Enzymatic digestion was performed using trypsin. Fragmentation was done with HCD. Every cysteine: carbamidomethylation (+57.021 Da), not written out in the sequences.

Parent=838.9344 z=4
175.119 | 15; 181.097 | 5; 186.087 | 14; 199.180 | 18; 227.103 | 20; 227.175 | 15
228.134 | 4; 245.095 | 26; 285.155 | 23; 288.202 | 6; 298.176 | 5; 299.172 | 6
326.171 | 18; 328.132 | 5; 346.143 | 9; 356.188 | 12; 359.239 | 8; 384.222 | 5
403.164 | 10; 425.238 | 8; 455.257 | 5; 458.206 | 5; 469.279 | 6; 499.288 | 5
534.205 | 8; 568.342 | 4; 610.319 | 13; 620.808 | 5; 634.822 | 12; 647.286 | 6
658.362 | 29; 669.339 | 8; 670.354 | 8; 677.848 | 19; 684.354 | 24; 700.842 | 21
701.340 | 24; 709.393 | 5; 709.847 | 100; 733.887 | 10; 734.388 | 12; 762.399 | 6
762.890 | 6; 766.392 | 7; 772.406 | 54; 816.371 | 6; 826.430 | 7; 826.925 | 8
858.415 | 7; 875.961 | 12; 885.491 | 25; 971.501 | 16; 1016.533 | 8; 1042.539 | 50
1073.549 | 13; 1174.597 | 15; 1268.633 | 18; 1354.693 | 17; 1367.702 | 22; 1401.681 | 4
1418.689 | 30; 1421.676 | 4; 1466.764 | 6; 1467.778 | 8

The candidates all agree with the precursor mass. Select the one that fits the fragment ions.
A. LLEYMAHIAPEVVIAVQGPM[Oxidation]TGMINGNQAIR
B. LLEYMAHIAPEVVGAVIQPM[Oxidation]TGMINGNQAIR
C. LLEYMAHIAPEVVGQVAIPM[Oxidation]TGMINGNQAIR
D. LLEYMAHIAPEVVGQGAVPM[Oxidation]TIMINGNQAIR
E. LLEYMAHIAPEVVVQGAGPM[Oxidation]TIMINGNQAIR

Answer: C, LLEYMAHIAPEVVGQVAIPM[Oxidation]TGMINGNQAIR. The counts of b and y ions that match are 21 for A, 22 for B, 25 for C, 19 for D and 19 for E.

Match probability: 99%
Assignments:
- 709.847: y13^2
- 772.406: y7
- 1042.539: b9
- 1418.689: y13
- 658.362: y6
- 245.095: int(PM[Oxidation])
- 885.491: y8
- 684.354: b12^2
- 701.340: y13-NH3^2
- 285.155: int(VGQ)
- 1367.702: b12
- 700.842: y13-H2O^2
- 227.103: int(PE)
- 677.848: y13-CH4SO^2
- 326.171: int(PEV)
- 1268.633: b11
- 199.180: a2
- 1354.693: y13-CH4SO
- 971.501: b8
- 1174.597: y11
- 175.119: y1
- 227.175: b2
- 186.087: int(GQ)
- 610.319: int(PEVVGQ)
- 1073.549: y10
- 875.961: b16^2
- 734.388: y14-CH4SO^2
- 634.822: b11^2
- 733.887: b13^2
- 403.164: int(PM[Oxidation]TG)
- 346.143: int(PM[Oxidation]T)
- 425.238: int(PEVV)
- 1016.533: y9
- 826.925: b15^2+i
- 534.205: int(PM[Oxidation]TGM)
- 1467.778: y14-CH4SO
- 359.239: y3
- 858.415: b7
- 766.392: y14^2
- 826.430: b15^2
- 299.172: int(QVA)
- 1466.764: b13
- 762.399: b14^2
- 288.202: y2
- 647.286: int(PM[Oxidation]TGMI)
- 384.222: int(VVGQ)
- 328.132: int(PM[Oxidation]T-H2O)
- 228.134: int(QV)